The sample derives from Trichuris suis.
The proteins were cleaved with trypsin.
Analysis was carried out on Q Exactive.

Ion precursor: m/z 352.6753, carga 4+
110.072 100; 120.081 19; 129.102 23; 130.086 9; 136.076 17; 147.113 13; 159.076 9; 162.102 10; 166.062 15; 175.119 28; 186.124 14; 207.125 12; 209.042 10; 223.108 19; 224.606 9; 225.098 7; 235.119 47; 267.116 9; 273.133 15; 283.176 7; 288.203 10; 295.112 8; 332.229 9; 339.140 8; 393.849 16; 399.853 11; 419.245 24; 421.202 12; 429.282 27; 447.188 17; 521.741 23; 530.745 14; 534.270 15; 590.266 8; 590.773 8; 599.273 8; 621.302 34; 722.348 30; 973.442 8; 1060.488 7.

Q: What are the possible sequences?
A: IPHSGGHTSDMLR
Estimated confidence: very strong, 99%

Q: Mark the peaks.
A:
110.072	Imm-H
175.119	y1
207.125	internal PH-CO
225.098	internal HS
235.119	internal PH
288.203	y2
339.140	internal HSGG
399.853	y11+++
419.245	y3
421.202	y7-H2O++
447.188	internal SDML
521.741	y10-H2O++
530.745	y10++
534.270	y4
590.266	y11-H2O++
590.773	y11-H2O++ 13C
599.273	y11++
621.302	y5
722.348	y6
973.442	y9
1060.488	y10

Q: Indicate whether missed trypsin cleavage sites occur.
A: No missed cleavages.

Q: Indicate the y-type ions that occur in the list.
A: y1, y2, y3, y4, y5, y6, y9, y10 and y11.